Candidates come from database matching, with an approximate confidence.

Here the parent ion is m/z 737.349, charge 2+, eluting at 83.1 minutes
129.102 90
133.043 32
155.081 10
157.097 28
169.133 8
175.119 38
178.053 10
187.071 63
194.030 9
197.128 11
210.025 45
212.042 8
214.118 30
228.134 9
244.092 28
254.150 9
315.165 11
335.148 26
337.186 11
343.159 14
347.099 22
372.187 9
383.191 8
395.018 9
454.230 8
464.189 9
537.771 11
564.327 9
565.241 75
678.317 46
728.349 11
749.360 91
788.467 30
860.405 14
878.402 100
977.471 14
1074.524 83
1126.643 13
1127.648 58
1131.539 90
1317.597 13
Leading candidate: GVGEGPVEAITEC[Carbamidomethyl]R
Confidence: probable, 90%
Mods: carbamidomethylation on C13
Elemental formula: C60H100N18O23S
Intensity explained: 79%
Bonds covered: 12 of 13
Taxon: Pseudomonas aeruginosa
Precursor neutral mass: 1472.683 Da
Order not fixed by the main ion series: G1-V2
Matched peaks: a2 = 129.102 | immonium C(cam) = 133.043 | internal GP = 155.081 | b2 = 157.097 | internal PV-CO = 169.133 | y1 = 175.119 | internal GE = 187.071 | internal PV = 197.128 | b3 = 214.118 | internal GEG = 244.092 | internal GPV = 254.150 | a4 = 315.165 | y2 = 335.148 | b4 = 343.159 | internal EGPV = 383.191 | y3 = 464.189 | y9²⁺ = 537.771 | y4 = 565.241 | y5 = 678.317 | prec-H2O²⁺ = 728.349 | y6 = 749.360 | y7-H2O = 860.405 | y7 = 878.402 | y8 = 977.471 | y9 = 1074.524 | y10 = 1131.539 | y12 = 1317.597

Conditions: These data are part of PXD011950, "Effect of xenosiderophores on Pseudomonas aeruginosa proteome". The sample comes from Pseudomonas aeruginosa PAO1. The sample: strain: PAO1; material: cell lysate; medium: iron-starvation medium. Digestion was done with trypsin. Acquisition instrument: Q Exactive.